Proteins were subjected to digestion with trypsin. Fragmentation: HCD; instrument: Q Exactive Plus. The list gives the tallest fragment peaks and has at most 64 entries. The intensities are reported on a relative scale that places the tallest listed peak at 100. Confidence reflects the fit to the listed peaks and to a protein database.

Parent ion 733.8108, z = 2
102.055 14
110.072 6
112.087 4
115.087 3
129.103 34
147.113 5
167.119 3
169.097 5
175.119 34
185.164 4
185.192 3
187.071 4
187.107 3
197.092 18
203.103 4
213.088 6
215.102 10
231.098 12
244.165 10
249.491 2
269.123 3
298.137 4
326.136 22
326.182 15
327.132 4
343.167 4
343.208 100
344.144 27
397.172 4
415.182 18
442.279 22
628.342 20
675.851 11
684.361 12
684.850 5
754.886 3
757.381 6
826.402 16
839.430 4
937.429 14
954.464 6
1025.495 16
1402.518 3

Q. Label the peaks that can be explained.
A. {"imm(E)": 102.055, "imm(R-NH3)": 112.087, "PA internal": 169.097, "y1": 175.119, "EG internal": 187.071, "a2": 187.107, "b2-H2O": 197.092, "TE-CO internal": 203.103, "TE-H2O internal": 213.088, "b2": 215.102, "TE internal": 231.098, "b3-H2O": 326.136, "y3-NH3": 326.182, "y3": 343.208, "b3": 344.144, "b4-H2O": 397.172, "b4": 415.182, "y4": 442.279, "y6": 628.342, "y7": 757.381, "y8-H3PO4": 826.402, "y9-H3PO4": 954.464, "y10-H3PO4": 1025.495}

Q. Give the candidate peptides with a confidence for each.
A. (+42.01)-ATEAQS(+79.97)EGEVPAR, probability 0.99